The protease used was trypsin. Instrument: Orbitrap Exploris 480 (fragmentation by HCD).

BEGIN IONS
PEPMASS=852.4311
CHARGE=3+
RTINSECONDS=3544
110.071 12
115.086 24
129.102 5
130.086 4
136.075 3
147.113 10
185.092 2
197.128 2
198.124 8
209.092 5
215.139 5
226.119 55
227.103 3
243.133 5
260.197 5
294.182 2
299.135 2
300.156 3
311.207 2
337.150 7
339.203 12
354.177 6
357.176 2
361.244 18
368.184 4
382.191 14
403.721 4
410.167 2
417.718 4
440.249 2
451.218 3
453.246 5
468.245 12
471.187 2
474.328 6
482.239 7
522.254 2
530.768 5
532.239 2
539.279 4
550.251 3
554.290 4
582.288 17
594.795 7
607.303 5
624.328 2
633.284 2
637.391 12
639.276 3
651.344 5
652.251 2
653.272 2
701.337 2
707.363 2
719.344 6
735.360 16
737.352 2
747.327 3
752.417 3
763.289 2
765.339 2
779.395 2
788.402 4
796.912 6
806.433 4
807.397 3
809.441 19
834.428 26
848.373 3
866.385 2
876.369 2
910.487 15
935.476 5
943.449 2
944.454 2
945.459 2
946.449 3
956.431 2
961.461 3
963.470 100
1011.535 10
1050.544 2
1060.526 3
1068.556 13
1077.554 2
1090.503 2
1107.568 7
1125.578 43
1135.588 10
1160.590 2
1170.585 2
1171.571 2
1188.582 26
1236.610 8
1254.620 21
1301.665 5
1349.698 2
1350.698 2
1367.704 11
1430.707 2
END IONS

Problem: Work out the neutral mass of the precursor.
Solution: Neutral mass = 3 × (m/z − 1.00728) = 2554.271 Da.

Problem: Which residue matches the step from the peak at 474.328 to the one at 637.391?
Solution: The gap is 163.063, which matches tyrosine (Y), residue mass 163.063.

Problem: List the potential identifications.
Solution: MLHPQQVEPQLEGGTTGDYITIK 99%

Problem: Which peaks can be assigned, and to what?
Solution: [(963.470, "b8"), (226.119, "internal PQ"), (1125.578, "y11"), (1188.582, "b10"), (834.428, "b7"), (1254.620, "y12"), (809.441, "y7"), (361.244, "y3"), (582.288, "internal PQQVE"), (735.360, "b6"), (910.487, "y8"), (382.191, "b3"), (1068.556, "y10"), (110.071, "imm H"), (339.203, "internal PQL"), (637.391, "y5"), (468.245, "internal EPQL"), (1367.704, "y13"), (147.113, "y1"), (1011.535, "y9"), (1236.610, "y12-H2O"), (198.124, "internal PQ-CO"), (482.239, "b8++"), (594.795, "b10++"), (1107.568, "y11-H2O"), (474.328, "y4"), (796.912, "y15++"), (354.177, "internal PQQ"), (215.139, "internal IT"), (243.133, "internal LE"), (453.246, "internal PQQV"), (129.102, "y1-H2O"), (260.197, "y2"), (530.768, "b9++"), (935.476, "a8"), (607.303, "b5"), (209.092, "internal EP-H2O"), (1301.665, "b11"), (554.290, "y11-H2O++"), (806.433, "a7"), (130.086, "y1-NH3"), (417.718, "b7++"), (368.184, "b6++"), (788.402, "y15-NH3++"), (136.075, "imm Y"), (752.417, "y6"), (227.103, "internal EP"), (946.449, "b8-NH3"), (300.156, "internal LEG"), (1060.526, "b9"), (1160.590, "a10"), (945.459, "b8-H2O"), (1430.707, "b12"), (197.128, "internal IT-H2O"), (1050.544, "y10-H2O"), (707.363, "a6"), (357.176, "internal QVE"), (1350.698, "y13-H2O iso1"), (522.254, "b9-NH3++"), (1349.698, "y13-H2O")]